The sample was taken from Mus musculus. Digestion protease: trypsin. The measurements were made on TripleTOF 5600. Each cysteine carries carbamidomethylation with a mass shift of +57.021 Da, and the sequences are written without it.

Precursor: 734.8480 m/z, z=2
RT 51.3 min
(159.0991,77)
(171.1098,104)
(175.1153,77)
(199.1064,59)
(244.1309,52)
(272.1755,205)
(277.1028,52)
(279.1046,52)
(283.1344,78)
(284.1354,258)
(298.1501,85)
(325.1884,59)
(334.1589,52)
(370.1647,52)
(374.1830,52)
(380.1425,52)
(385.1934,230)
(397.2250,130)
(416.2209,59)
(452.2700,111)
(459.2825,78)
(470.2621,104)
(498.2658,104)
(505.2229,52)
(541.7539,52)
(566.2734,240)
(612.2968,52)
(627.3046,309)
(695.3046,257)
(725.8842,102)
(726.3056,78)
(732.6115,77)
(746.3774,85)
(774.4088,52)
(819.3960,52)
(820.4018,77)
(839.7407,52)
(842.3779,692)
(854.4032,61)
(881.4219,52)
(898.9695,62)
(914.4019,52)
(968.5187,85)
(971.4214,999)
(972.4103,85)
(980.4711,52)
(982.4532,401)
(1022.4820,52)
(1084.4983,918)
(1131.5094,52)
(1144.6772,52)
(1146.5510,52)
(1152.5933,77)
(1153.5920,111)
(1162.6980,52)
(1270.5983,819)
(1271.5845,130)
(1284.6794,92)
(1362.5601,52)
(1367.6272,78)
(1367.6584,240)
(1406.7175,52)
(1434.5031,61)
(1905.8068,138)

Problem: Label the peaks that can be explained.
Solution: a2 at 171.1098, b2 at 199.1064, b3 at 385.1934, int PWI at 397.2250, b4 at 498.2658, y4 at 566.2734, b5 at 627.3046, y5 at 695.3046, y6 at 842.3779, y7 at 971.4214, y8 at 1084.4983, b9 at 1131.5094, y9 at 1270.5983, y10 at 1367.6272

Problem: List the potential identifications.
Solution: TPWIEFENNYR
Probability correct: 0.99

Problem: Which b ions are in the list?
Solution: b2, b3, b4, b5 and b9.

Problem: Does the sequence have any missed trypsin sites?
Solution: Zero missed sites.